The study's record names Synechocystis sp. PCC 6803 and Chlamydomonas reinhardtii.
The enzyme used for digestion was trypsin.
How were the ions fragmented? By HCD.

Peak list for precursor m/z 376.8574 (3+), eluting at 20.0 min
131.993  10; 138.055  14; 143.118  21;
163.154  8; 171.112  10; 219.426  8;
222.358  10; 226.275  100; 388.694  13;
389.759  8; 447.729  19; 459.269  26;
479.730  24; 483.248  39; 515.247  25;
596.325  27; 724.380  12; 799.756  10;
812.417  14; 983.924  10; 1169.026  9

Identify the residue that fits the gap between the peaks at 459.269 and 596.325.
The step is 137.056; histidine (H) has residue mass 137.059 and matches it.

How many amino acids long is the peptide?
10 residues.

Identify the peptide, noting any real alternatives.
VAM(+15.99)SQHGLNR - 99%

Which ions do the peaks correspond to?
y9-CH4SO(2+): 483.248
y5: 596.325
y4: 459.269
y9(2+): 515.247
y8(2+): 479.730
a2: 143.118
y8-CH4SO(2+): 447.729
y6: 724.380
b2: 171.112

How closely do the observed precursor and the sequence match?
Error -0.2 ppm vs. calculated m/z 376.8575.

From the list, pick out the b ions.
b2.

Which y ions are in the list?
y4, y5, y6, y8 and y9.

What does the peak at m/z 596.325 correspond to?
The signal at m/z 596.325 corresponds to y5, namely the last 5 residues (HGLNR), charge 1+.